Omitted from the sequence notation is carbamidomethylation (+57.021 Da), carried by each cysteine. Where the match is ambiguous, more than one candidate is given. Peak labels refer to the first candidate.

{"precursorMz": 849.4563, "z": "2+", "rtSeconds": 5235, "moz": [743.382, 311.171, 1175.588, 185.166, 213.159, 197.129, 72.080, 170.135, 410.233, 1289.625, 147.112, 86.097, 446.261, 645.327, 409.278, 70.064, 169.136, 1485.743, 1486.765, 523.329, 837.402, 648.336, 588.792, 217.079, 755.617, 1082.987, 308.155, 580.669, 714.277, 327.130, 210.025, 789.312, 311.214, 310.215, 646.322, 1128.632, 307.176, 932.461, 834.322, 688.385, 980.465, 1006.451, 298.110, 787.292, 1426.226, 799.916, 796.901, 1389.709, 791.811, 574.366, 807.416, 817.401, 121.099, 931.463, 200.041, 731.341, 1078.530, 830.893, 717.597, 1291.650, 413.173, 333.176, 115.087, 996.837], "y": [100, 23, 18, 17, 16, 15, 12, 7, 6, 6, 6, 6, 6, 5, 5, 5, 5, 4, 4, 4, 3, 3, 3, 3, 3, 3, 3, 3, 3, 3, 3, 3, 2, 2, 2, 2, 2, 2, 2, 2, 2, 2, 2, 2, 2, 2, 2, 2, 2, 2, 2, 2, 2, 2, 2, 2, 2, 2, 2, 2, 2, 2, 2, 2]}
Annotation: 147.11 [y1 +K], 333.18 [y3 +GE], 446.26 [y4 +L], 688.39 [y6 +EI], 931.46 [y8 +QD], 1078.53 [y9 +F], 1175.59 [y10 +P], 1289.63 [y11 +N], 645.33 [y11++], 1485.74 [y13 +PV], 743.38 [y13++], 799.92 [y14++ +I], 213.16 [b2 +VI], 310.22 [b3 +P], 409.28 [b4 +V], 523.33 [b5 +N], 185.17 [a2], 197.13 [int PV], 311.17 [int PVN], 70.06 [P immonium], 72.08 [V immonium], 86.10 [L/I immonium]
ID: VIPVNPFQDEILGEK (0.99)
Calculated mass: 1696.9036 Da
Error: -3.3 ppm
Bonds covered: 11 of 14
Protein: CoA-binding protein (HFX_1503, I3R4Q0)
Protein positions: 45-59
Taxon: Haloferax mediterranei
Order not fixed by the main ion series: Q8-D9, E10-I11, G13-E14

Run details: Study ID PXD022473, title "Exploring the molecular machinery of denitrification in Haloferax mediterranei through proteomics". The sample was taken from Haloferax mediterranei ATCC 33500. Recorded for this sample: strain: R-4 (ATCC 33500); material: membrane fraction (detergent micelles); genotype: wild type; treatment: anaerobic with 50 mM nitrate (denitrifying); time: 6 days anaerobic incubation; medium: 20% salt water with 0.5% yeast extract; extract: Triton X-100 solubilised membrane proteins; method: reversed-phase peptide LC, positive ESI QTOF, Auto MS/MS. Enzymatic digestion was performed using trypsin. The fragments were produced by CID.